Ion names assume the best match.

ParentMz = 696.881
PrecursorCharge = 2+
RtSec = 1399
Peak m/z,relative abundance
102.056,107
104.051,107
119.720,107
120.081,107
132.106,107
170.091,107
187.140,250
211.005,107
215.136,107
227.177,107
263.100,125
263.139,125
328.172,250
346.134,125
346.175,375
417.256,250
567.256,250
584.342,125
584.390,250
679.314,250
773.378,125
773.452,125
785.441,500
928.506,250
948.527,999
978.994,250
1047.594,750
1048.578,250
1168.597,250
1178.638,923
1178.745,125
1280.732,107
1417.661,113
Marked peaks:
| m/z | ion |
|---|---|
| 785.441 | y7 |
| 948.527 | y8 +Y |
| 1047.594 | y9 +V |
| 1178.638 | y10 +M |
| 215.136 | b2 +LT |
| 346.175 | b3 +M |
| 328.172 | b3-H2O |
| 227.177 | int(LL) |
| 263.139 | int(VY) |
| 104.051 | imm M |
Potential peptides: {"LTMVYSNPNLLK": "90%"}
Modifications: none
Molecular formula: C63H105N15O18S
Calculated mass: 1391.7483 Da
Matched intensity: 52%
Bonds covered: 4 of 11
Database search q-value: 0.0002
Precursor neutral mass: 1391.747 Da
Order not shown by the fragments: L1-T2, S6-K12

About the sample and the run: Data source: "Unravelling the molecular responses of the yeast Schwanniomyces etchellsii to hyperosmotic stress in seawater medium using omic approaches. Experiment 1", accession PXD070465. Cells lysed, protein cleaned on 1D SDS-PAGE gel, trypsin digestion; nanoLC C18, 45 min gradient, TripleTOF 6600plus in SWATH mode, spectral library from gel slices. Sample conditions: organism: Schwanniomyces etchellsii; strain: CECT 11406; material: yeast cells. Proteins were cut into peptides with trypsin. The peptides were measured on TripleTOF 6600+.